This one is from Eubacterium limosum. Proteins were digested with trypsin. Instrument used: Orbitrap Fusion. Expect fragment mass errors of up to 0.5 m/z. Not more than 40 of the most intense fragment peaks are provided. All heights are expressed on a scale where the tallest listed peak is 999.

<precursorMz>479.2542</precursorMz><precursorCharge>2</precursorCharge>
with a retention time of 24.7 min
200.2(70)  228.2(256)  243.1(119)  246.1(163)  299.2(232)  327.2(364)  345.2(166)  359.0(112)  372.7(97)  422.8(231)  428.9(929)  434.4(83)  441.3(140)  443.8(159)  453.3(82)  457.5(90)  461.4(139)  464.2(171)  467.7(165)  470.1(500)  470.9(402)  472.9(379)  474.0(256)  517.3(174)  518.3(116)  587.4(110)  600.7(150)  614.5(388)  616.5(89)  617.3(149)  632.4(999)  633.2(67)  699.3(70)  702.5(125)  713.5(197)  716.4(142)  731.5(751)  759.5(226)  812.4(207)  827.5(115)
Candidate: TPGDIDALR
Posterior probability: 0.99
Runners-up: -
Molecular formula: C40H68N12O15
Error: +1.2 ppm
Bond coverage: 5 of 8
Species: Eubacterium limosum
Fragment annotation:
* 228.2 = a3
* 359.0 = y3
* 428.9 = y8^2
* 470.1 = precursor-18^2
* 587.4 = y5
* 702.5 = y6
* 759.5 = y7